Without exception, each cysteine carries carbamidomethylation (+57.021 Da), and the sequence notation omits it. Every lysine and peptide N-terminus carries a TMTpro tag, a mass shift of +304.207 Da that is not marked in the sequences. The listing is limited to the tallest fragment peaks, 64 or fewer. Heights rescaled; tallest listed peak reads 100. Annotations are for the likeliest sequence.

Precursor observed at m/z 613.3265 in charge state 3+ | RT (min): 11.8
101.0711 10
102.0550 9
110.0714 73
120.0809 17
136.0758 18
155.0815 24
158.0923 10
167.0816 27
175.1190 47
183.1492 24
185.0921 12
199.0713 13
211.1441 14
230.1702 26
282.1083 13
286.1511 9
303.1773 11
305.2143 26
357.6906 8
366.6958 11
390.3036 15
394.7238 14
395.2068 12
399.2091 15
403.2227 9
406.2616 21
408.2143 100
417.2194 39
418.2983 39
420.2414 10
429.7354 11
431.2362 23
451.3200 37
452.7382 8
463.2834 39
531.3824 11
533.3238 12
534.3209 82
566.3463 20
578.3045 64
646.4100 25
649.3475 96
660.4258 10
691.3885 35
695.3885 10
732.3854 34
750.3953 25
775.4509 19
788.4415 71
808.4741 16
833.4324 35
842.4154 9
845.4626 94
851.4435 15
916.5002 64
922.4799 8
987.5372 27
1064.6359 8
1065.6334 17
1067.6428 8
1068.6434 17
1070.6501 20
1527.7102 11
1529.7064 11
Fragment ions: 175.1190 [y1], 303.1773 [y2], 431.2362 [y3], 578.3045 [y4], 691.3885 [y5], 788.4415 [y6], 394.7238 [y6++], 845.4626 [y7], 916.5002 [y8], 987.5372 [y9], 406.2616 [b1], 463.2834 [b2], 534.3209 [b3], 649.3475 [b4], 750.3953 [b5], 851.4435 [b6], 922.4799 [b7], 158.0923 [y1-NH3], 286.1511 [y2-NH3], 732.3854 [b5-H2O], 833.4324 [b6-H2O], 155.0815 [internal-GP], 183.1492 [internal-PL-CO], 211.1441 [internal-PL], 101.0711 [imm. Q], 120.0809 [imm. F], 305.2143 [tag ion]
Proposed peptide: TGADTTAAGPLFQQR, confident, 99%
PTMs: only the fixed ones
Calculated monoisotopic mass: 1836.9655 Da
Cleavages seen: 14 of 14
From protein: Polyglutamine-binding protein 1 (Pqbp1, Q91VJ5)
Protein positions: 227-241
Observed mass: 1836.958 Da
Order taken from the database: none

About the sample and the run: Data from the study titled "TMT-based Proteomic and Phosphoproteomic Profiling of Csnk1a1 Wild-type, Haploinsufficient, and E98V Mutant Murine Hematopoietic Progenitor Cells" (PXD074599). The sample material stems from Mus musculus. The study profiles the proteome and phosphoproteome of murine hematopoietic progenitor cells carrying different Csnk1a1 genotypes: wild type, heterozygous floxed, Cre-excised haploinsufficient (modelling del(5q) MDS) and the E98V point mutant. All genotypes were multiplexed with TMTpro 16-plex labelling, and the pooled peptides were high-pH fractionated, with phosphopeptides enriched for the phosphoproteome. Sample details: material: hematopoietic progenitor cells; extract: total proteome; mixed genotypes: Csnk1a1 wild type, heterozygous floxed, haploinsufficient, E98V mutant; fraction: 28. Cleaved with trypsin. For these measurements the instrument was Orbitrap Exploris 480 and fragmentation was done by HCD.